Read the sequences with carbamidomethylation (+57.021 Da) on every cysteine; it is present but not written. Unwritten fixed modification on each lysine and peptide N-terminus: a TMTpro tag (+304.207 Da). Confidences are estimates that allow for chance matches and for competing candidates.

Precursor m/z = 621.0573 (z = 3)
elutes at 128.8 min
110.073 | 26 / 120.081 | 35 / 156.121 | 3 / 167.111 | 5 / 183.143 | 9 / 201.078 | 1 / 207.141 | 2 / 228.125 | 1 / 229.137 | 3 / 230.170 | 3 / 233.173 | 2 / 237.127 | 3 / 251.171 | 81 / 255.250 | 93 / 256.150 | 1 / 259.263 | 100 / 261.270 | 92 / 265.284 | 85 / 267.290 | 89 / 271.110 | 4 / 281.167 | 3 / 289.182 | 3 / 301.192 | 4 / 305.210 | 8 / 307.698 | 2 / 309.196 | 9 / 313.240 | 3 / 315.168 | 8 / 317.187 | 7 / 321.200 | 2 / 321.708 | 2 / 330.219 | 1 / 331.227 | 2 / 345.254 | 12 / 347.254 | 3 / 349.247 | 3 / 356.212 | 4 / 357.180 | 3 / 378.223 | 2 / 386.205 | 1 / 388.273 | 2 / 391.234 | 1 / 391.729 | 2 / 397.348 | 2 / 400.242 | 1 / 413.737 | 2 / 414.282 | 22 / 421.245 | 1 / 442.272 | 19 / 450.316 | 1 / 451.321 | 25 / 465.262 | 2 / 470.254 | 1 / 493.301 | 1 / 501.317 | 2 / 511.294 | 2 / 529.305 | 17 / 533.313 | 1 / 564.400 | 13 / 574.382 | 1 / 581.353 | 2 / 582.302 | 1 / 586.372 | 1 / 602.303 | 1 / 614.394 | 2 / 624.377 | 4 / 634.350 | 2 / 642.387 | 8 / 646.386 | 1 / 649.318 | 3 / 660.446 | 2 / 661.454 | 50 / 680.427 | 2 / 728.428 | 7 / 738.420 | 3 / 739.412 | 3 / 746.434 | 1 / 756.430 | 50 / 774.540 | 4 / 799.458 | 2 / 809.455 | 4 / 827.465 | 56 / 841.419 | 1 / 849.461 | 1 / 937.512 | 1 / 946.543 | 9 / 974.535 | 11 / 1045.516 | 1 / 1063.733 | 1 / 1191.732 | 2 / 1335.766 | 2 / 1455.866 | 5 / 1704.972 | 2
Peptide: HSLNAFLLPIK (99%)
Molecular formula: C76[13C]14H147N17[15N]4O20; Error: +1.0 ppm; Specificity: one end was not made by the enzyme; Order not shown by the fragments: none
Marked peaks: 451.321: y1, 564.400: y2, 661.454: y3, 331.227: y3(2+), 774.540: y4, 442.272: b1, 529.305: b2, 642.387: b3, 756.430: b4, 827.465: b5, 974.535: b6, 511.294: b2-18, 256.150: b2-18(2+), 624.377: b3-18, 738.420: b4-18, 739.412: b4-17, 809.455: b5-18, 414.282: a1, 614.394: a3, 946.543: a6, 315.168: int SLN, 386.205: int SLNA, 110.073: imm. H, 120.081: imm. F

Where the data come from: This sample is of Cricetulus griseus origin. Proteins were digested with trypsin. Acquired on timsTOF Pro.